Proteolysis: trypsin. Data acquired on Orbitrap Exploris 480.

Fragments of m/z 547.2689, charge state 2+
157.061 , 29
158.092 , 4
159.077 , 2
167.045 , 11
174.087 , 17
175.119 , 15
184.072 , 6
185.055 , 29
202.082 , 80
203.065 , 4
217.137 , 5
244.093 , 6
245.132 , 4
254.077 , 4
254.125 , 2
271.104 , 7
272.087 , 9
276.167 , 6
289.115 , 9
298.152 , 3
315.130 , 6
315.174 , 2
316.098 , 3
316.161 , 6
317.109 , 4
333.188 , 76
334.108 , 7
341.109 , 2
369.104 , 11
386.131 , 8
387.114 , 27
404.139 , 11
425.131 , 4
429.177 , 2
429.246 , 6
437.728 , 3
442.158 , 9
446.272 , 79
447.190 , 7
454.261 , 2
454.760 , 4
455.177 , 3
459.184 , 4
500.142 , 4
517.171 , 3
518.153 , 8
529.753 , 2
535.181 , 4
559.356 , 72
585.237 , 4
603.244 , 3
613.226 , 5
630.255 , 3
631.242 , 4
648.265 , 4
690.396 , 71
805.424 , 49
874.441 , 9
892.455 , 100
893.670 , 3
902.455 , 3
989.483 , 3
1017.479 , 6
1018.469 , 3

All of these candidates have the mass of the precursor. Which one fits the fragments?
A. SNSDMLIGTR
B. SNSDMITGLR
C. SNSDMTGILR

Result: A, SNSDMLIGTR. Counting the matched b and y ions gives 13 for A, 11 for B and 9 for C.

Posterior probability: 0.99
Fragment matches: 175.119 is y1, 276.167 is y2, 333.188 is y3, 446.272 is y4, 559.356 is y5, 690.396 is y6, 805.424 is y7, 892.455 is y8, 202.082 is b2, 289.115 is b3, 404.139 is b4, 535.181 is b5, 648.265 is b6, 158.092 is y1-NH3, 315.174 is y3-H2O, 316.161 is y3-NH3, 429.246 is y4-NH3, 874.441 is y8-H2O, 437.728 is y8-H2O^2, 184.072 is b2-H2O, 185.055 is b2-NH3, 271.104 is b3-H2O, 272.087 is b3-NH3, 386.131 is b4-H2O, 387.114 is b4-NH3, 517.171 is b5-H2O, 518.153 is b5-NH3, 630.255 is b6-H2O, 631.242 is b6-NH3, 174.087 is a2, 159.077 is internal-GT, 203.065 is internal-SD, 217.137 is internal-ML-CO, 245.132 is internal-ML, 316.098 is internal-SDM-H2O, 317.109 is internal-NSD, 334.108 is internal-SDM, 447.190 is internal-SDML